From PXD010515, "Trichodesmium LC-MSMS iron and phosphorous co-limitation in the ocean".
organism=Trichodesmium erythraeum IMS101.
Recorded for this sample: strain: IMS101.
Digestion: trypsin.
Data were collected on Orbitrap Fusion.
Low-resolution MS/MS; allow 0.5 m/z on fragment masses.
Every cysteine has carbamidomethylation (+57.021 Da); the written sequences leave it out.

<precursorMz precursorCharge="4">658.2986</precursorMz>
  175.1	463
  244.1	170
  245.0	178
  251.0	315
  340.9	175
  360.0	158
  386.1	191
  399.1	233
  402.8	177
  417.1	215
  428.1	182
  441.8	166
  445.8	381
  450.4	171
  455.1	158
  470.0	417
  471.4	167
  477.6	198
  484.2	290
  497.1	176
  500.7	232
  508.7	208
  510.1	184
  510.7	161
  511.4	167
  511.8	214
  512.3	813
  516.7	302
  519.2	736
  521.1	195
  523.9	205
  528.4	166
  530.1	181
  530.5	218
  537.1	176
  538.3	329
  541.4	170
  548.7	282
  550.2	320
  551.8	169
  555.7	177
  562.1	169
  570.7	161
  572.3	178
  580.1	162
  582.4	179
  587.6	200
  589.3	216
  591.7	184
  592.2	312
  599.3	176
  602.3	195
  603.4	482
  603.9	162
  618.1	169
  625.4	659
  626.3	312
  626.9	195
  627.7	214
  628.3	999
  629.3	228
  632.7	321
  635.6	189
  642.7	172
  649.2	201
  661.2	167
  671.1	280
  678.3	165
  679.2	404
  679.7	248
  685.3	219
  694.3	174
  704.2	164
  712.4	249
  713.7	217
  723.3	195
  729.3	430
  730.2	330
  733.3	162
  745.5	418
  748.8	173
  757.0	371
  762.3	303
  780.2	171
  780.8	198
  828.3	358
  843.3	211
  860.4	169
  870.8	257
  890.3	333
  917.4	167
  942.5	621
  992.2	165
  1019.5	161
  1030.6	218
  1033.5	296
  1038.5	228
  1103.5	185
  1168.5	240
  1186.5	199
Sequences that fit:
1) RIEIISDDEDSSSSDSTEVDKM[+15.9949]R (99%)
Molecular formula: C103H172N30O48S
Precursor mass error: -0.3 ppm
Explained intensity: 19%
Bond coverage: 11 of 22
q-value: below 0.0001
From protein: Polyhydroxyalkanoate synthesis regulator phasin (Tery_1600, Q115E5)
Location: 86-108
Taxon: Trichodesmium erythraeum
Order not fixed by the main ion series: R1-E3, S12-V19, K21-M22
Explained peaks: 512.3 (b4); 625.4 (b5); 942.5 (b8); 175.1 (y1); 679.2 (y12 2+); 626.3 (b5 M+1); 1033.5 (b19 2+); 712.4 (b6); 1168.5 (b10-H2O); 399.1 (b3); 1186.5 (b10); 780.2 (y14 2+); 450.4 (y3)